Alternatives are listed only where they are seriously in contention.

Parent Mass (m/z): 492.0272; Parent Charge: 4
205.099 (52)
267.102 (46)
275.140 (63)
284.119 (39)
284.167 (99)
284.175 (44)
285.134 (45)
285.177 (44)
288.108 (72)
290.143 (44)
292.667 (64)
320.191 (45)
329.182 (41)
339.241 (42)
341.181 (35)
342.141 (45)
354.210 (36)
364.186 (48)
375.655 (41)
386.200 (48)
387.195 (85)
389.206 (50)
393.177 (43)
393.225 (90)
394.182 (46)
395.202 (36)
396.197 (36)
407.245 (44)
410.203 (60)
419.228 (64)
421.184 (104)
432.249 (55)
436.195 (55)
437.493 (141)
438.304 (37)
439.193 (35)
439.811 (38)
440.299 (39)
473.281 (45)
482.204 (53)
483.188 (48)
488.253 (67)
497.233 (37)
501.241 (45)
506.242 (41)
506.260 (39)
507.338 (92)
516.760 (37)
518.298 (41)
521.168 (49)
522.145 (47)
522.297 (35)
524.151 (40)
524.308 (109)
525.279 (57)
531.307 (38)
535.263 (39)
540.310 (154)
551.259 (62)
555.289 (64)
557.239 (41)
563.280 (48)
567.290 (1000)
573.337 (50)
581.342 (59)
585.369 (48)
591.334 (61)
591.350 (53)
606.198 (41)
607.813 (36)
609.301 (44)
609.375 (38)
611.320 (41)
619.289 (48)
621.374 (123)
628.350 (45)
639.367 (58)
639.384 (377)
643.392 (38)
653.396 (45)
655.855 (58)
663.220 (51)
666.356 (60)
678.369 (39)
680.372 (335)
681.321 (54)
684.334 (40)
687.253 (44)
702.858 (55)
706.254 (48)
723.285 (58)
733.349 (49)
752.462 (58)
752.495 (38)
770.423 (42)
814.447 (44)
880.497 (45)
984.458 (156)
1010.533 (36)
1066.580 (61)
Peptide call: NSKPLVIFGESILPGEHK, 90%
PTMs: none
Chemical formula: C90H145N23O26
Explained intensity: 36%
Bond coverage: 7 of 17
What each peak is: 275.14 (y5-H2O++), 284.18 (y2), 320.19 (b6++), 339.24 (internal-KPL), 395.20 (y3-H2O), 410.20 (b4-NH3), 421.18 (internal-PGEH), 522.30 (b5-H2O), 540.31 (b5), 567.29 (y5), 621.37 (b6-H2O), 639.38 (b6), 680.37 (y6), 752.46 (b7), 880.50 (y8)

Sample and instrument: The sample derives from Flavobacterium johnsoniae. Conditions of this sample: medium: CYE medium. Cleavage enzyme: trypsin. Instrument of acquisition: timsTOF Pro.